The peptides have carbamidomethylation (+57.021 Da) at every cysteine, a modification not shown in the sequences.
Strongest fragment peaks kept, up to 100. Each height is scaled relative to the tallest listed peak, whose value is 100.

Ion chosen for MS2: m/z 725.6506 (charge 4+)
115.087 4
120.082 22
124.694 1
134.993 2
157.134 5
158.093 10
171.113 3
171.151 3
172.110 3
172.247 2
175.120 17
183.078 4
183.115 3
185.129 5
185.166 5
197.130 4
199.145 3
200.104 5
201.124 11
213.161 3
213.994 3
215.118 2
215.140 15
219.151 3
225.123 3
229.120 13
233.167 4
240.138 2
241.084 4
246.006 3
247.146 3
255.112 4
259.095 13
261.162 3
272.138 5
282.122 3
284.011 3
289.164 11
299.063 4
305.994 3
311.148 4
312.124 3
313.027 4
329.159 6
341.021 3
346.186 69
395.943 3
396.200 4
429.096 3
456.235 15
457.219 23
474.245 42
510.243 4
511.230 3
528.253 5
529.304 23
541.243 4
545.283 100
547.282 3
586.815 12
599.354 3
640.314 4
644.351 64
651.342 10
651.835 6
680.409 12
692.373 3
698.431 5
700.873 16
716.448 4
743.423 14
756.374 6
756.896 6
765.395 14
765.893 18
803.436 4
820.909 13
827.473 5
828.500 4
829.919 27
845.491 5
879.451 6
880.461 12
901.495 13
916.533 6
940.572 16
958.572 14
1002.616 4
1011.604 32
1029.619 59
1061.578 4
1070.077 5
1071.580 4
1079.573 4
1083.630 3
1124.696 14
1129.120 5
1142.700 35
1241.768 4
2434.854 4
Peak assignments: 175.120 y1 +R, 289.164 y3 +GG, 346.186 y4 +G, 474.245 y5 +Q, 545.283 y6 +A, 644.351 y7 +V, 743.423 y8 +V, 901.495 y10 +GT, 529.304 y11(2+) +R, 586.815 y12(2+) +D, 651.342 y13(2+) +E, 700.873 y14(2+) +V, 765.395 y15(2+) +E, 829.919 y16(2+) +E, 879.451 y17(2+) +V, 599.354 b5, 698.431 b6 +V, 845.491 b7 +F, 958.572 b8 +L, 1029.619 b9 +A, 1142.700 b10 +L, 1241.768 b11 +V, 158.093 y1-NH3, 215.118 y2-NH3, 272.138 y3-NH3, 329.159 y4-NH3, 457.219 y5-NH3, 528.253 y6-NH3, 820.909 y16-H2O(2+), 225.123 b2-H2O, 680.409 b6-H2O, 827.473 b7-H2O, 940.572 b8-H2O, 1011.604 b9-H2O, 1124.696 b10-H2O, 1070.077 b19-H2O(2+), 215.140 a2, 157.134 int. LA-CO, 171.113 int. VA, 171.151 int. VV-CO, 172.110 int. AQ-CO, 183.115 int. LS-H2O, 185.129 int. LA, 185.166 int. LV-CO, 199.145 int. VV, 200.104 int. AQ, 201.124 int. LS, 213.161 int. LV, 219.151 int. VF-CO, 229.120 int. VE, 233.167 int. FL-CO, 241.084 int. EE-H2O, 247.146 int. VF, 259.095 int. EE, 261.162 int. FL, 120.082 immonium F, 765.893 y15(2+) iso1
Rank 1: ELLSRVFLALVEEVEDRGTVVAQGGGR
Match confidence: high
Other contenders: n/a
Elemental formula: C126H211N37O41
Calculated monoisotopic mass: 2898.5563 Da
Explained intensity: 83%
Bonds covered: 20 of 26
Source protein: Protein unc-45 homolog A (UNC45A, Q9H3U1)
Species: Homo sapiens
Residues the ladder does not order: E1-R5, G18-T19

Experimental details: Sample species: Homo sapiens. Proteins were subjected to digestion with trypsin. For these spectra the fragmentation method was HCD.